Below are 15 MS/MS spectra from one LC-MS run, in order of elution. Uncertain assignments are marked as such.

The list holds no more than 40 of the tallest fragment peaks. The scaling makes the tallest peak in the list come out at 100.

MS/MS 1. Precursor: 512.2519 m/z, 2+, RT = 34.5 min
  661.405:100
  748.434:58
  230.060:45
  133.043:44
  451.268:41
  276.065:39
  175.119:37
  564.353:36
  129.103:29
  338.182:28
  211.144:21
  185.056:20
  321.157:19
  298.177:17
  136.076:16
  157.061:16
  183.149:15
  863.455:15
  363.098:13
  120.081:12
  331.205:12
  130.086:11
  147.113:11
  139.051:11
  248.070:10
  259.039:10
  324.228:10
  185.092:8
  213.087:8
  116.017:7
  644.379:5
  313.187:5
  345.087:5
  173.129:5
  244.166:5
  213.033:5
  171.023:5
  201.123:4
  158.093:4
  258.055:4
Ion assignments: y1 at 175.12, y2 at 338.18, y3 at 451.27, y4 at 564.35, y5 at 661.41, y5++ at 331.21, y6 at 748.43, y7 at 863.46, b2 at 276.07, b3 at 363.10, y1-NH3 at 158.09, y2-NH3 at 321.16, y5-NH3 at 644.38, b2-H2O at 258.06, b3-H2O at 345.09, a1 at 133.04, a2 at 248.07, int PL-CO at 183.15, int SP at 185.09, int PL at 211.14, int SPL at 298.18, int PLI at 324.23, Imm-Y at 136.08
Call: C(cam)DSPLIYR
Posterior probability: 99%
Mods: carbamidomethylation on C1 | Molecular formula: C44H70N12O14S | Intensity explained: 73% | Protein match: Isoleucine--tRNA ligase (ileS, S5ZYU2)

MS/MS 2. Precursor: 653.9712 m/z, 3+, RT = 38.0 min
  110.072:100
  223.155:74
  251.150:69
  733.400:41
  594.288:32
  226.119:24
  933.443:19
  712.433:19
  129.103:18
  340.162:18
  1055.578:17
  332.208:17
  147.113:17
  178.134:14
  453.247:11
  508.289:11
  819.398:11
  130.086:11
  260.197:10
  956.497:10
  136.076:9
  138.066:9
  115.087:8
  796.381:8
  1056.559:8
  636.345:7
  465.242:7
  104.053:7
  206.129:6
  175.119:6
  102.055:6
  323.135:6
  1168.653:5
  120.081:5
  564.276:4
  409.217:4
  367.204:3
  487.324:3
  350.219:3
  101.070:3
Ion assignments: y1 at 175.12, y3 at 409.22, y4 at 508.29, y5 at 636.35, y6 at 733.40, y6++ at 367.20, a1 at 102.06, Imm-Q at 101.07, Imm-M at 104.05, Imm-Y at 136.08
Call: EYKC(cam)EVETGMPQVAYR
Posterior probability: 90%
Mods: carbamidomethylation on C4 | Molecular formula: C84H130N22O28S2 | Intensity explained: 15% | Protein match: Elongation factor G (fusA-2, S6A423)
Probably co-isolated: HLVDEPQNLIK, charge 2, m/z 653.36; its peaks: y1 at 147.11, b2 at 251.15, y2 at 260.20, b3 at 350.22, b4 at 465.24, y4 at 487.32, b5 at 594.29, y6 at 712.43, b7 at 819.40, b8 at 933.44, y9 at 1055.58, y10 at 1168.65

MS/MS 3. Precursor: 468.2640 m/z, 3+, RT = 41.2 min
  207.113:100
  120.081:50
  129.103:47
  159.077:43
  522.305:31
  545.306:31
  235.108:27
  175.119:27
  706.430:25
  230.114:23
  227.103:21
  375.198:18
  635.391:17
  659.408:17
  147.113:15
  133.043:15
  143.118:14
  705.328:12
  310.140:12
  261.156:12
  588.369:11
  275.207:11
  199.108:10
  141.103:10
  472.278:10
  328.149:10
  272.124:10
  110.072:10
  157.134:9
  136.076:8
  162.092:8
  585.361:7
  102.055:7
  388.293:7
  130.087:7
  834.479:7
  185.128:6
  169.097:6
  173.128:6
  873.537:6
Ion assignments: y1 at 175.12, y3 at 375.20, y5 at 545.31, y6 at 705.33, b4 at 472.28, b5 at 585.36, Imm-E at 102.06, Imm-C(cam) at 133.04
Call: KTEILLC(cam)GIAER
Posterior probability: 90%
Mods: carbamidomethylation on C7 | Molecular formula: C60H107N17O19S | Intensity explained: 18% | Protein match: Adenylosuccinate lyase (TPE_1779, S6A0M5)

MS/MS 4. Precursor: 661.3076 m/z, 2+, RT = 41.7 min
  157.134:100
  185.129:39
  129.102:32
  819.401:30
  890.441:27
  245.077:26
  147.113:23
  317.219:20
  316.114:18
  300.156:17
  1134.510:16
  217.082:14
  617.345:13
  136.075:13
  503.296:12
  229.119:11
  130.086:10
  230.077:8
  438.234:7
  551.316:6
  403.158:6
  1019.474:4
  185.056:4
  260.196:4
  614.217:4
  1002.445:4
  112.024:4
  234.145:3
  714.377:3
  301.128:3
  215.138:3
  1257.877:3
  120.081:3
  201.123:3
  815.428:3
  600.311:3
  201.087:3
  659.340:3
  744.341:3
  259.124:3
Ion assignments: y1 at 147.11, y2 at 234.15, y4 at 438.23, y5 at 551.32, y6 at 714.38, y7 at 815.43, b2 at 230.08, y1-H2O at 129.10, y1-NH3 at 130.09, Imm-F at 120.08, Imm-Y at 136.08
Call: NDNYTYIGFSK
Posterior probability: 99%
Mods: none | Molecular formula: C60H84N14O20 | Intensity explained: 22% | Protein match: Serine protease (TPE_0763, S6A859)
Probably co-isolated: ALDEASDNWGIK, charge 2, m/z 659.82; its peaks: b2 at 185.13, y2 at 260.20, b3 at 300.16, y3 at 317.22, y4 at 503.30, y7 at 819.40, y8 at 890.44, y9 at 1019.47, y10 at 1134.51

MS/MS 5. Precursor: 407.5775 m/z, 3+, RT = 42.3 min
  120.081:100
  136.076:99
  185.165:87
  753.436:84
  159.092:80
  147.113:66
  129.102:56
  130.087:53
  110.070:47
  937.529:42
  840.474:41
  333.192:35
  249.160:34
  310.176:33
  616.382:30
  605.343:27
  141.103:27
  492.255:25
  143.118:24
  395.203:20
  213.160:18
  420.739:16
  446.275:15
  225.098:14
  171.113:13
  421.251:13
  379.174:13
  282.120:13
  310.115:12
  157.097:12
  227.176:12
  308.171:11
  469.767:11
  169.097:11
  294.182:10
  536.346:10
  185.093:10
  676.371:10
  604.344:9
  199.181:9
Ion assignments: y1 at 147.11, y2 at 333.19, y3 at 446.28, y5 at 616.38, y6 at 753.44, y7 at 840.47, y7++ at 420.74, y8 at 937.53, b2 at 213.16, b6 at 605.34, y1-H2O at 129.10, y1-NH3 at 130.09, a2 at 185.17, int AP-CO at 141.10, int VA-CO at 143.12, int PS-CO at 157.10, int AP at 169.10, int VA at 171.11, int PS at 185.09, int IL-CO at 199.18, int SH at 225.10, int IL at 227.18, int SHG at 282.12, int HGI at 308.17, int PSHG at 379.17, int SHGI at 395.20, int PSHGI at 492.26, Imm-H at 110.07, Imm-W at 159.09
Call: IVAPSHGILWK
Posterior probability: 99%
Mods: none | Molecular formula: C59H93N15O13 | Intensity explained: 73% | Protein match: Metallo-beta-lactamase (TPE_1223, S5ZZK3)

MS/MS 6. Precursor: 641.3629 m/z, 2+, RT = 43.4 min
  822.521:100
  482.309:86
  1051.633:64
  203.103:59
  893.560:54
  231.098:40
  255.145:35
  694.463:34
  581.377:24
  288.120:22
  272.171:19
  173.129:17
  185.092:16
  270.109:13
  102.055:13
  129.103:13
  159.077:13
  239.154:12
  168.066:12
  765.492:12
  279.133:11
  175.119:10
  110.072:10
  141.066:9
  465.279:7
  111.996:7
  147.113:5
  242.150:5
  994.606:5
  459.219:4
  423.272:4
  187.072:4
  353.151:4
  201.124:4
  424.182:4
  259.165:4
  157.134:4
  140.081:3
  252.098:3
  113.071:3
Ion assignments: y1 at 175.12, y2 at 272.17, y4 at 482.31, y5 at 581.38, y6 at 694.46, y7 at 765.49, y8 at 822.52, y9 at 893.56, y10 at 994.61, y11 at 1051.63, b2 at 231.10, b3 at 288.12, y2-NH3 at 255.15, y4-NH3 at 465.28, b3-H2O at 270.11, a2 at 203.10, int GT-H2O at 141.07, int GT at 159.08, int EG at 187.07, int GAL at 242.15, Imm-E at 102.06
Call: TEGTAGALVPLPR
Posterior probability: 99%
Mods: none | Molecular formula: C56H96N16O18 | Intensity explained: 82% | Protein match: Uncharacterized protein (TPE_2797, S6A9B2)

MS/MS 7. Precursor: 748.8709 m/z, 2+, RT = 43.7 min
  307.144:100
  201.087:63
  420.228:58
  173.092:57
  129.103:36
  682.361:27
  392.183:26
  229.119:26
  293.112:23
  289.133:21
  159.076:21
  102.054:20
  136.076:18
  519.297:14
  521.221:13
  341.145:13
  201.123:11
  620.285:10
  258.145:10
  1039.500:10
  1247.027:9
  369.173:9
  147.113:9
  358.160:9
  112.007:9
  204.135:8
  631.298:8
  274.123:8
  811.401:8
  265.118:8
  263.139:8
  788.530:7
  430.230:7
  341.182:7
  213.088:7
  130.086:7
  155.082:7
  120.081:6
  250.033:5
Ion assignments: y1 at 147.11, y2 at 307.14, y3 at 420.23, y4 at 519.30, y5 at 682.36, y6 at 811.40, b2 at 201.09, y1-H2O at 129.10, y1-NH3 at 130.09, y2-H2O at 289.13, b4-H2O at 341.15, a2 at 173.09, int TG at 159.08, int VE-CO at 201.12, int VE at 229.12, int TGV at 258.15, int YV at 263.14, int EY-CO at 265.12, int IC(cam) at 274.12, int EY at 293.11, int EVE at 358.16, int VEY at 392.18, int EVEY at 521.22, Imm-E at 102.05, Imm-Y at 136.08
Call: AETGVEVEYVIC(cam)K
Posterior probability: 99%
Mods: carbamidomethylation on C12 | Molecular formula: C65H105N15O23S | Intensity explained: 85% | Protein match: Thiamine ABC transporter thiamine-binding protein (TPE_0301, S5ZJR9)

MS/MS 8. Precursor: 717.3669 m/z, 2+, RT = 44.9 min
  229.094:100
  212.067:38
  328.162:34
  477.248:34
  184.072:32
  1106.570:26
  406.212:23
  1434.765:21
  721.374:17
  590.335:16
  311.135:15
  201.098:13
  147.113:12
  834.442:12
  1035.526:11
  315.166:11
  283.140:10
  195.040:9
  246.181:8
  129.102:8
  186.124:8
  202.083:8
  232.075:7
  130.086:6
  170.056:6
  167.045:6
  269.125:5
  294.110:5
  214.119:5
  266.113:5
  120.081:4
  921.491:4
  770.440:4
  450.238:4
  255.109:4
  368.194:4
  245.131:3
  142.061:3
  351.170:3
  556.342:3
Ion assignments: y1 at 147.11, y2 at 246.18, y3 at 406.21, y4 at 477.25, y5 at 590.34, y6 at 721.37, y8 at 921.49, y9 at 1035.53, y10 at 1106.57, b2 at 229.09, b3 at 328.16, y1-H2O at 129.10, y1-NH3 at 130.09, b2-NH3 at 212.07, b3-NH3 at 311.14, a2 at 201.10, int NS-H2O at 184.07, int NV-CO at 186.12, int NS at 202.08, int NV at 214.12, int AC(cam) at 232.08, int LM at 245.13, int NSL at 315.17
Call: NNVANSLMIAC(cam)VK
Posterior probability: 99%
Mods: carbamidomethylation on C11 | Molecular formula: C59H104N18O19S2 | Intensity explained: 80% | Protein match: Ornithine carbamoyltransferase (argF, S6A930)

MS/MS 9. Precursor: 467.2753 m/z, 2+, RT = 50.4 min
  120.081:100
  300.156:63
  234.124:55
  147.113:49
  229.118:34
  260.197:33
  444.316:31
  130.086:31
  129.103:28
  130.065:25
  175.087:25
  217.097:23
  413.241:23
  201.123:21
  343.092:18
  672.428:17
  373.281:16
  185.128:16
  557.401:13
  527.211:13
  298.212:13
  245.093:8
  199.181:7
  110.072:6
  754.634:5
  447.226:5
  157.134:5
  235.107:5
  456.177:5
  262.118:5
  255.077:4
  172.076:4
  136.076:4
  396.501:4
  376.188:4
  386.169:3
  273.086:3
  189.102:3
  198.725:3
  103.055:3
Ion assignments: y1 at 147.11, y2 at 260.20, y3 at 373.28, y4 at 444.32, y5 at 557.40, y6 at 672.43, b2 at 262.12, y1-H2O at 129.10, y1-NH3 at 130.09, b2-NH3 at 245.09, a2 at 234.12, int IA-CO at 157.13, int IA at 185.13, int DI-CO at 201.12, int DI at 229.12, int IAL at 298.21, int DIA at 300.16, int FDI at 376.19, int DIAL at 413.24, int FDIA at 447.23, Imm-F at 120.08
Call: NFDIALIK
Posterior probability: 99%
Mods: none | Molecular formula: C44H72N10O12 | Intensity explained: 78% | Protein match: Transposase (TPE_0318, S6A7W9)

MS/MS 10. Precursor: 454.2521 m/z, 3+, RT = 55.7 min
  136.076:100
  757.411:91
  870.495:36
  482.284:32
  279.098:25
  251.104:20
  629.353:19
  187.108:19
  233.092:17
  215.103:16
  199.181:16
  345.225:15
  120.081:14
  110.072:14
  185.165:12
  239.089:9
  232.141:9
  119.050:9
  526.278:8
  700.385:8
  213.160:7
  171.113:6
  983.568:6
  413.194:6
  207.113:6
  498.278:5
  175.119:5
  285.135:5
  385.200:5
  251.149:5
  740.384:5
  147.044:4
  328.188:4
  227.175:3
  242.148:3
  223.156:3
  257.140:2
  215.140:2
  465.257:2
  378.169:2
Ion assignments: y1 at 175.12, y2 at 232.14, y3 at 345.23, y4 at 482.28, y5 at 629.35, y6 at 700.39, y7 at 757.41, y8 at 870.50, b2 at 279.10, b3 at 378.17, y4-NH3 at 465.26, y7-NH3 at 740.38, a2 at 251.10, int IG at 171.11, int VL-CO at 185.17, int DV-CO at 187.11, int LI-CO at 199.18, int VL at 213.16, int DV at 215.10, int HL-CO at 223.16, int LI at 227.18, int IGA at 242.15, int HL at 251.15, int FH-CO at 257.14, int FH at 285.14, int DVL at 328.19, int GAFH at 413.19, Imm-H at 110.07, Imm-F at 120.08, Imm-Y at 136.08
Call: YDVLIGAFHLGR
Posterior probability: 99%
Mods: none | Molecular formula: C64H97N17O16 | Intensity explained: 87%

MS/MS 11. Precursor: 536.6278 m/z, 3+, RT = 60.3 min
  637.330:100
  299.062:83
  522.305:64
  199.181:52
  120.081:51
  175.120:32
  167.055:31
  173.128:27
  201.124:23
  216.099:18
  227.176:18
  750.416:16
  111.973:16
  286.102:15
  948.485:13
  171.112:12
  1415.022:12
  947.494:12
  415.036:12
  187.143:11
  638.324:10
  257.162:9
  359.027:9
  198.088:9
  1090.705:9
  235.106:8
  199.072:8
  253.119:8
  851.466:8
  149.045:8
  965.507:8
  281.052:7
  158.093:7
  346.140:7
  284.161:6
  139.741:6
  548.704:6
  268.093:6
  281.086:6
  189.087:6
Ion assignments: y1 at 175.12, y4 at 522.31, y5 at 637.33, y6 at 750.42, y7 at 851.47, y8 at 965.51, b2 at 227.18, y1-NH3 at 158.09, y2-NH3 at 257.16, y8-H2O at 947.49, y8-NH3 at 948.49, a2 at 199.18, int SI-CO at 173.13, int TS at 189.09, int NT-H2O at 198.09, int SI at 201.12, int NT at 216.10, Imm-F at 120.08
Call: LLDTSINTLDFTVR
Posterior probability: 99%
Mods: none | Molecular formula: C71H118N18O24 | Intensity explained: 62% | Protein match: DNA-directed RNA polymerase subunit alpha (rpoA, S6A255)

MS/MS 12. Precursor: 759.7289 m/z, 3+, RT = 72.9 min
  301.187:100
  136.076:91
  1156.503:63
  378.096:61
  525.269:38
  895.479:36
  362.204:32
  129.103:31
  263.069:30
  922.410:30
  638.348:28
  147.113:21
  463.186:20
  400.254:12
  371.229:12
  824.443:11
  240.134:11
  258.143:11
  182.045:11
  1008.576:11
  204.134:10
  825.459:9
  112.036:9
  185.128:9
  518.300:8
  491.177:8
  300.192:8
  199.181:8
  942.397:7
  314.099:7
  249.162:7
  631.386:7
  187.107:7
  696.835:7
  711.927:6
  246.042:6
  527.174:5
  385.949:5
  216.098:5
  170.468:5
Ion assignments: y1 at 147.11, y3 at 362.20, y4 at 525.27, y5 at 638.35, y7 at 824.44, y8 at 895.48, y9 at 1008.58, b8 at 922.41, b10 at 1156.50, y1-H2O at 129.10, y2-NH3 at 258.14, int AL at 185.13, int SV at 187.11, int SQ at 216.10, int SVL at 300.19, int LASV at 371.23, Imm-Y at 136.08
Call: LKTDYDDAYALLASVLYSQK
Posterior probability: 90%
Mods: none | Molecular formula: C104H161N23O34 | Intensity explained: 55% | Protein match: TPR protein (TPE_1563, S6A082)

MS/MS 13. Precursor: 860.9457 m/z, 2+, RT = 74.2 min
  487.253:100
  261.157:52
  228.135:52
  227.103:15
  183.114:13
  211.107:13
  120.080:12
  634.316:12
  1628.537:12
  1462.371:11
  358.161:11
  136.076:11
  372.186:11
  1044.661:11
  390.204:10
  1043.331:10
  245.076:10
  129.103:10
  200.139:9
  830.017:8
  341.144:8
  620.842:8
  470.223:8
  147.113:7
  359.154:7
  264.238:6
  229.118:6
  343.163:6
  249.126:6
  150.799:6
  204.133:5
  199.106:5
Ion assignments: y1 at 147.11, y2 at 261.16, y3 at 390.20, y4 at 487.25, y5 at 634.32, b2 at 228.14, y1-H2O at 129.10, y3-H2O at 372.19, y4-NH3 at 470.22, b2-NH3 at 211.11, a2 at 200.14, int PE at 227.10, int LD at 229.12, int DE at 245.08, int PEN at 341.14, int NLD at 343.16, int LDE at 358.16, Imm-F at 120.08
Call: LNLDELEFLFPENK
Posterior probability: 90%
Mods: none | Molecular formula: C80H121N17O25 | Intensity explained: 75% | Protein match: endopeptidase La (TPE_2714, S6A5A0)

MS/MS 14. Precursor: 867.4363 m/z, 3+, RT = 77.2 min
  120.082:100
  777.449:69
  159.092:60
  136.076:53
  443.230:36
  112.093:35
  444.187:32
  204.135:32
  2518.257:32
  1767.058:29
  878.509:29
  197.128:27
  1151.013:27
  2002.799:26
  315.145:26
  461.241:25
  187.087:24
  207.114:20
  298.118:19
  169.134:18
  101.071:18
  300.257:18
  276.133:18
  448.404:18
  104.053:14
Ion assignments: y2 at 204.14, y7 at 777.45, y8 at 878.51, b2 at 315.15, b3 at 444.19, b2-NH3 at 298.12, int PV-CO at 169.13, int PV at 197.13, int FQ at 276.13, int TPVY at 461.24, Imm-Q at 101.07, Imm-M at 104.05, Imm-F at 120.08, Imm-Y at 136.08, Imm-W at 159.09
Call: WQEISMVFQGAMNSLTPVYTIGK
Posterior probability: 60%

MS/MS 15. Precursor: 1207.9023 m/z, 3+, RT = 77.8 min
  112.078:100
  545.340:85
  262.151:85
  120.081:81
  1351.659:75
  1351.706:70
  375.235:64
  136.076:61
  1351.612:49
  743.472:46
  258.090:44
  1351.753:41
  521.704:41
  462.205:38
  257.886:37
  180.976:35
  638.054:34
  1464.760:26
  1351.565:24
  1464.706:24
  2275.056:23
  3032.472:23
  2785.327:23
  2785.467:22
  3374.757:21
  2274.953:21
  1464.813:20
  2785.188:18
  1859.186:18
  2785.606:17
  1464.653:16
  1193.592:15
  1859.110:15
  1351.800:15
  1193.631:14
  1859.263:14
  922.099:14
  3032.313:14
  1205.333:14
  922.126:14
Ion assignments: y2 at 262.15, y3 at 375.24, y5 at 545.34, y7 at 743.47, y11 at 1193.63, y13 at 1351.71, y14 at 1464.76, Imm-F at 120.08, Imm-Y at 136.08
Call: LFSSFVTGGSYEGSGFGYGPC(cam)IGTGYDDVVGIISR
Posterior probability: 60%

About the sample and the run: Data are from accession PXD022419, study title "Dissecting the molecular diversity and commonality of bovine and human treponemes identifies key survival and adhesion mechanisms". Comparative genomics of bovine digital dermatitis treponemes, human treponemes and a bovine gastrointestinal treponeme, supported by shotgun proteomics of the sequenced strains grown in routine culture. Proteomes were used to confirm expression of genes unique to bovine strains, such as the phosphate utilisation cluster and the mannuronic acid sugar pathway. Recorded for this sample: organism: Treponema pedis; material: cell pellet. Enzyme: trypsin. Measured on Q Exactive.